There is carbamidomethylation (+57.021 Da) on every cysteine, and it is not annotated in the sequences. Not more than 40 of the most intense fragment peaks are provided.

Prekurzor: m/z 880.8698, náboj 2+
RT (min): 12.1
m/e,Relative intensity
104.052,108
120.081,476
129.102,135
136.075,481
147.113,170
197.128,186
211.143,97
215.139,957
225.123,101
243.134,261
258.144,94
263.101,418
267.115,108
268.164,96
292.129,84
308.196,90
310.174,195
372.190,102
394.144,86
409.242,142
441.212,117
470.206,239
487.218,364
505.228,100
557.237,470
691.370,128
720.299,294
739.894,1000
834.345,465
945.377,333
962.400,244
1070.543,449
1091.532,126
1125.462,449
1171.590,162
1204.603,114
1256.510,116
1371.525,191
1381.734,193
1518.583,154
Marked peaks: 147.113 = y1+, 310.174 = y2+, 470.206 = y3+, 557.237 = y4+, 720.299 = y5+, 834.345 = y6+, 962.400 = y7+, 1125.462 = y8+, 1256.510 = y9+, 1371.525 = y10+, 1518.583 = y11+, 243.134 = b2+, 505.228 = b4+, 129.102 = y1-H2O+, 945.377 = y7-NH3+, 225.123 = b2-H2O+, 372.190 = b3-H2O+, 487.218 = b4-H2O+, 215.139 = a2+, 263.101 = internal FD, 292.129 = internal YQ, 394.144 = internal FDM, 104.052 = imm(M), 120.081 = imm(F), 136.075 = imm(Y)
Shortlist:
1. EIFDMYQNYSCYK, probability 99%
PTMs: only the fixed ones | Calculated monoisotopic mass: 1759.7222 Da | Explained intensity: 69% | Stretches of unproven order: E1-I2

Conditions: The enzyme used for digestion was trypsin. For these measurements the instrument was Orbitrap Fusion Lumos.